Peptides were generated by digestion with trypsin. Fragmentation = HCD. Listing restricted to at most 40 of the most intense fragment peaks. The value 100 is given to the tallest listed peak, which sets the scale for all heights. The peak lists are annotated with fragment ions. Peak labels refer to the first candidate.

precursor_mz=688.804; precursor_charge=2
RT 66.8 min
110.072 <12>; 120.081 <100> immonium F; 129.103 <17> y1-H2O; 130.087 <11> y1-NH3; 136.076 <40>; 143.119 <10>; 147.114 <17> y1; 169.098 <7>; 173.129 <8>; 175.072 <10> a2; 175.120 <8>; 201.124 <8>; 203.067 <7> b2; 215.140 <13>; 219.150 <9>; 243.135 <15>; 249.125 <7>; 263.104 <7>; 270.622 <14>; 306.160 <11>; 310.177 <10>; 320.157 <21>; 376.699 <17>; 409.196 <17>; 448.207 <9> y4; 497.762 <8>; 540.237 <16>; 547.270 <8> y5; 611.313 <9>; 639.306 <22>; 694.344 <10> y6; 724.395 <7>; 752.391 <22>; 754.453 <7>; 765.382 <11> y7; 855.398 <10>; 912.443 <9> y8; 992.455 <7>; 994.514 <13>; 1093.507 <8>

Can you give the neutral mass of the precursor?
Result 1375.593 Da; calc: (m/z − 1.00728) × 2.

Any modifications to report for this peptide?
Modifications to report: none.

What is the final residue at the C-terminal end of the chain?
Lysine (K)

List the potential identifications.
1. DSFDFAFVDADK (0.99)
Probably mixed in: RDHMVLLEFVTAAGITHGMDELYK (4+), giving y2 = 310.177, b3 = 409.196, b4 = 540.237, b5 = 639.306, b6 = 752.391, y7 = 855.398, y8 = 992.455, b8 = 994.514, y9 = 1093.507